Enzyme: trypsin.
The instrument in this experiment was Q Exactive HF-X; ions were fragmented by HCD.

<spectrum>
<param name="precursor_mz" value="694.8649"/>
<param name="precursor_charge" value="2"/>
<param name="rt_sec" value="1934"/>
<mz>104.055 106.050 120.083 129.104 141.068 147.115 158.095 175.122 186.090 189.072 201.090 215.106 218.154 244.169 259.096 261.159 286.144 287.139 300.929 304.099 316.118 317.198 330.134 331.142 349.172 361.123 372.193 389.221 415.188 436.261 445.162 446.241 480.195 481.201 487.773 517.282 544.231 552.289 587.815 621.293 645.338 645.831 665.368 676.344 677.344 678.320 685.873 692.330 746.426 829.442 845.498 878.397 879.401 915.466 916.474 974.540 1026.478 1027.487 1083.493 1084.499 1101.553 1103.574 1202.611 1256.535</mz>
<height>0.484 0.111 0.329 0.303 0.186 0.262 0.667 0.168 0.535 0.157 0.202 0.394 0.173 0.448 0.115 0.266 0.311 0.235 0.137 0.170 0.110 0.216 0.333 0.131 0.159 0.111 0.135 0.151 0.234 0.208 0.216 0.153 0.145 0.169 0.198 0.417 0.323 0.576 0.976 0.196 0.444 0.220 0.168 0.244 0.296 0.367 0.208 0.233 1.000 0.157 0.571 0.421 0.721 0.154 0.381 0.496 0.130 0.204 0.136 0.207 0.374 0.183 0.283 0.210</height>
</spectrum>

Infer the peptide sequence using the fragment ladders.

Precursor m/z 694.8649 at 2+ works out to 1387.715 Da neutral mass.

The y-ion series, read from the C-terminus, with a start of 19.018 (water plus a proton):
y1 175.122: +156.104 = R
y3 317.198: +142.076 = a mass that would fit A + A
y4 446.241: +129.043 = E
y5 517.282: +71.041 = A
y7 746.426: +229.144 = a gap, perhaps K + T
y8 845.498: +99.072 = V
y9 974.540: +129.042 = E
End of the y ladder to MH+: 414.18 = a gap that this step does not resolve

b series, N-terminal end first, starting from the mass of a proton (1.007):
b2 215.106: +214.099 = a gap, perhaps D + V
b3 286.144: +71.038 = A
b4 415.188: +129.044 = E
b5 544.231: +129.043 = E

What the steps support is [gap 214.099]AEEV[gap 229.144]AE[gap 142.076]R; they leave the rest open.

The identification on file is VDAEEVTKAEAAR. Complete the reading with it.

214.099 Da is VD, whose residues add up to 214.095.
229.144 Da is TK, whose residues add up to 229.143.
142.076 Da is AA, whose residues add up to 142.074.
Calculated mass 1387.694 Da; observed 1387.715 Da.

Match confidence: 99%
Fragment annotation: [(158.10, "y1-17"), (175.12, "y1"), (215.11, "b2"), (286.14, "b3"), (316.12, "DAE internal"), (317.20, "y3"), (330.13, "AEE internal"), (415.19, "b4"), (445.16, "DAEE internal"), (446.24, "y4"), (487.77, "y9^2"), (517.28, "y5"), (544.23, "b5"), (587.82, "y11^2"), (746.43, "y7"), (845.50, "y8"), (974.54, "y9")]
Probable second peptide in the scan: MGDGFGEASNASDK (2+, m/z 693.30): y1 147.12, b2 189.07, b3 304.10, b4 361.12, y6 621.29, y7 692.33, y9 878.40